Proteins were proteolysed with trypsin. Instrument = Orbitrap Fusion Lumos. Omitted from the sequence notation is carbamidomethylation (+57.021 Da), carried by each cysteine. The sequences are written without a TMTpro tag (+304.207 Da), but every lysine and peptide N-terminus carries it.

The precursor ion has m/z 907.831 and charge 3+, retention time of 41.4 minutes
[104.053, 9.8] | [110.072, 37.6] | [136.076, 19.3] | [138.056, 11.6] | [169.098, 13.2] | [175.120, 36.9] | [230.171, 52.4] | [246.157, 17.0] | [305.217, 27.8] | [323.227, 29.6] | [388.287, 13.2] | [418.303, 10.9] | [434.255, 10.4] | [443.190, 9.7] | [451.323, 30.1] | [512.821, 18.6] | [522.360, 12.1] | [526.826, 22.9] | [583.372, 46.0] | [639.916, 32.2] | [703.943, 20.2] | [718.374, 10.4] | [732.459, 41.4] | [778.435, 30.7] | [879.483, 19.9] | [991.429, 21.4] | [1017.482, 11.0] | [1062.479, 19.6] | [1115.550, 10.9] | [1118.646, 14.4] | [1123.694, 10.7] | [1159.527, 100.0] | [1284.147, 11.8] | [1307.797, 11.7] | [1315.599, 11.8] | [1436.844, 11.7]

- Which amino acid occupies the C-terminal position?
  Arginine, written R.

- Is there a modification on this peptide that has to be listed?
  No modifications to list.

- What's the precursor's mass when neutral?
  2720.471 Da, from (m/z − 1.00728) × 3.

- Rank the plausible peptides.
  EKWLLQGVPAGTAEEEEAR
Est. probability: 0.99

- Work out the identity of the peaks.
  - 175.120: y1
- 246.157: y2
- 991.429: y9
- 1062.479: y10
- 1159.527: y11
- 1315.599: y13
- 434.255: b1
- 526.826: b3(2+)
- 583.372: b4(2+)
- 639.916: b5(2+)
- 703.943: b6(2+)
- 732.459: b7(2+)
- 169.098: internal-PA
- 305.217: cleaved tag

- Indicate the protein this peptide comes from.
  PALM2-AKAP2 fusion protein (Pakap, O54931), residues 48 to 66.

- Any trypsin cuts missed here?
  Yes, 1: after K2.

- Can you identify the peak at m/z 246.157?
  m/z 246.157 = y2; the last 2 residues (AR), charge 1+.

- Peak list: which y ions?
  y1, y2, y9, y10, y11 and y13.